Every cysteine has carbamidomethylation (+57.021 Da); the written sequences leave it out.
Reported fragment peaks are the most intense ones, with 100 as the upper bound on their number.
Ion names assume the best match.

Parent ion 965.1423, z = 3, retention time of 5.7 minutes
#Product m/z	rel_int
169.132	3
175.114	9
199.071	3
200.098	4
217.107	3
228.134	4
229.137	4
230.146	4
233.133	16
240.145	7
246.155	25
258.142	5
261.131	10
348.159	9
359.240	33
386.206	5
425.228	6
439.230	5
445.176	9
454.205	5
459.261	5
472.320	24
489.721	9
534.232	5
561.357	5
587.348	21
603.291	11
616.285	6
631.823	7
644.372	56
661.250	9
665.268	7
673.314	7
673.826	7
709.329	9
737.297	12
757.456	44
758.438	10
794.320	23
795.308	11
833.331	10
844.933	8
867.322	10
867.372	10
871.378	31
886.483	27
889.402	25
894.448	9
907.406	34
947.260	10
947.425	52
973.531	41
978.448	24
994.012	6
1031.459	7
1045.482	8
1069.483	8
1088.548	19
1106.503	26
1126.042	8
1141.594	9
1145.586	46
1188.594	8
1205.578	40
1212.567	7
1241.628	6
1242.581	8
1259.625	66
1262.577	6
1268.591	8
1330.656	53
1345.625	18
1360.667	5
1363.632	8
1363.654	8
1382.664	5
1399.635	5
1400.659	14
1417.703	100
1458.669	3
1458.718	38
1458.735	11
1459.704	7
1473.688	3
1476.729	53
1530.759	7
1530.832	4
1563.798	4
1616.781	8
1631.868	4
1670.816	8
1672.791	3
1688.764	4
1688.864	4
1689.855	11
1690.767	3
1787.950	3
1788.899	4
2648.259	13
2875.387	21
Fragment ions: [(246.155, "y2 +AR"), (359.240, "y3 +L"), (472.320, "y4 +L"), (587.348, "y5 +D"), (644.372, "y6 +G"), (757.456, "y7 +I"), (886.483, "y8 +E"), (973.531, "y9 +S"), (1088.548, "y10 +D"), (1145.586, "y11 +G"), (1259.625, "y12 +N"), (1330.656, "y13 +A"), (1417.703, "y14 +S"), (1530.759, "y15 +I"), (1688.864, "y17 +GT"), (844.933, "y17^2"), (894.448, "y18^2 +V"), (994.012, "y20^2 +AQ"), (261.131, "b2 +M[Oxidation]I"), (348.159, "b3 +S"), (665.268, "b6 +TSE"), (794.320, "b7 +E"), (907.406, "b8 +I"), (978.448, "b9 +A"), (1106.503, "b10 +Q"), (1205.578, "b11 +V"), (1262.577, "b12 +G"), (1363.632, "b13 +T"), (1476.729, "b14 +I"), (2648.259, "b26"), (1241.628, "y12-H2O"), (1242.581, "y12-NH3"), (1400.659, "y14-NH3"), (1670.816, "y17-H2O"), (889.402, "b8-H2O"), (1345.625, "b13-H2O"), (1458.718, "b14-H2O"), (1459.704, "b14-NH3"), (1616.781, "b16-H2O"), (233.133, "a2"), (228.134, "QV internal"), (386.206, "QVGT internal")]
Candidates, best first:
1. M[Oxidation]ISTSEEIAQVGTISANGDSEIGDLLAR | 0.99
PTMs: oxidation on M1 | Precursor mass error: +1.0 ppm | Matched intensity: 68% | Bond coverage: 23 of 27

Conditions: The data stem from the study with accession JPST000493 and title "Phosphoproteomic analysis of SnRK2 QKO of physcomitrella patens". Experimental condition: organism: Physcomitrella patens. The proteins were cleaved with trypsin. The data come from TripleTOF 5600.